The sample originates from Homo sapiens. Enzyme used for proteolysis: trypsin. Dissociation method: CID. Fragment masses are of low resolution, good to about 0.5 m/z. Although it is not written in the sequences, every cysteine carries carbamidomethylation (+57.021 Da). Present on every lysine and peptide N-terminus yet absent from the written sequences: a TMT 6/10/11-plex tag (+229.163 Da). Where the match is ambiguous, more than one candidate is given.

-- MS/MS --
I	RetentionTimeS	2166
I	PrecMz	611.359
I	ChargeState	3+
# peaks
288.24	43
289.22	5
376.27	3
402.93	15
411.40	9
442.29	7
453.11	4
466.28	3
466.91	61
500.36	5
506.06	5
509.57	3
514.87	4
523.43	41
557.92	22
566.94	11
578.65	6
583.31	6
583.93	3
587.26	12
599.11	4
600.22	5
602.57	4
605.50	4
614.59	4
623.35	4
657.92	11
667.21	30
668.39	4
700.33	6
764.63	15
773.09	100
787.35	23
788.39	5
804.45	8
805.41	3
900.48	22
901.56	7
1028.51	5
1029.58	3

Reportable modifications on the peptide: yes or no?
No modifications to list.

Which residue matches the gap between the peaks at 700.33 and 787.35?
The spacing comes out at 87.02. That corresponds to serine (S), residue mass 87.03.

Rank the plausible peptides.
1. VIPQHQLSISPDIR, 99%

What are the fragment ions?
288.24 y2+ +IR, 500.36 y4+ +PD, 587.26 y5+ +S, 700.33 y6+ +I, 787.35 y7+ +S, 900.48 y8+ +L, 1028.51 y9+ +Q, 583.31 y10++ +H, 442.29 b2+ +VI, 804.45 b5+ +PQH, 402.93 b5++, 466.91 b6++ +Q, 523.43 b7++ +L, 566.94 b8++ +S, 623.35 b9++ +I, 667.21 b10++ +S, 773.09 b12++ +PD, 557.92 b8-H2O++, 657.92 b10-H2O++, 764.63 b12-NH3++, 788.39 y7+ M+1, 805.41 b5+ M+1, 901.56 y8+ M+1, 1029.58 y9+ M+1